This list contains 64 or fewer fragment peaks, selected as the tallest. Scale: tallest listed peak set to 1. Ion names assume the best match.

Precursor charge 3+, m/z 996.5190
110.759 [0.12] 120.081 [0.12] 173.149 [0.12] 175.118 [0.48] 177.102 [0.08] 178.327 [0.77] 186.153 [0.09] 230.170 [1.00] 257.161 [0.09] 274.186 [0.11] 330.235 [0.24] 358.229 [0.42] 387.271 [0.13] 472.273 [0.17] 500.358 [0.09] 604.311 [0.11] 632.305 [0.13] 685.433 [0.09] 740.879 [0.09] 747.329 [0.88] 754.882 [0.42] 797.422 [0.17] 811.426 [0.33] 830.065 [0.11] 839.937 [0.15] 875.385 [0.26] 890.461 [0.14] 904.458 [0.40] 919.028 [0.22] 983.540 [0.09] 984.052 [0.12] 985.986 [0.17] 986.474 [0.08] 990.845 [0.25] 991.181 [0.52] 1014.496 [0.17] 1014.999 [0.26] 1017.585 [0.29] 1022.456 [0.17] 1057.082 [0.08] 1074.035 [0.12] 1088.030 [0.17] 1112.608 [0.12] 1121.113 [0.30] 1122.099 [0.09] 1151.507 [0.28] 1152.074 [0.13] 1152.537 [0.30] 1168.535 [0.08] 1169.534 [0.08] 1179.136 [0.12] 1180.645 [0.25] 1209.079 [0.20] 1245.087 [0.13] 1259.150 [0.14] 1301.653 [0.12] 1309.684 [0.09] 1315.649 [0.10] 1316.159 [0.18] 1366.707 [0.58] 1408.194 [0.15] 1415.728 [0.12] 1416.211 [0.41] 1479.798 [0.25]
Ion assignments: {"175.118": "y1+", "274.186": "y2+", "387.271": "y3+", "500.358": "y4+", "685.433": "y6+", "1017.585": "y9+", "1180.645": "y10+", "1309.684": "y11+", "1366.707": "y12+", "1479.798": "y13+", "919.028": "y14++", "983.540": "y15++", "1057.082": "y16++", "1121.113": "y17++", "1315.649": "y20++", "358.229": "b1+", "472.273": "b2+", "632.305": "b3+", "747.329": "b4+", "875.385": "b5+", "1022.456": "b6+", "1151.507": "b7+", "754.882": "b8++", "811.426": "b9++", "839.937": "b10++", "904.458": "b11++", "985.986": "b12++", "1014.496": "b13++", "1088.030": "b14++", "1152.074": "b15++", "1209.079": "b16++", "257.161": "y2-NH3+", "1112.608": "y17-NH3++", "330.235": "a1+", "604.311": "a3+", "990.845": "precursor-NH3+++", "120.081": "imm(F)", "230.170": "whole tag", "991.181": "precursor-NH3+++ iso1", "1014.999": "b13++ iso1", "1316.159": "y20++ iso1"}
First choice: (tmt)-QNC(cam)DQFEK(tmt)LGEYGFQNALIVR - 99%
PTMs: a TMT 6/10/11-plex tag on the N-terminus, carbamidomethylation on C3 and a TMT 6/10/11-plex tag on K8
Error: -0.8 ppm
Backbone bonds with an ion: 20 of 20
From protein: Albumin (ALB, P02769)

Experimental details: The sample originates from Homo sapiens. Sample conditions: material: cultured cells. The proteins were cleaved with trypsin. How were the spectra acquired? On Orbitrap Fusion Lumos, using HCD.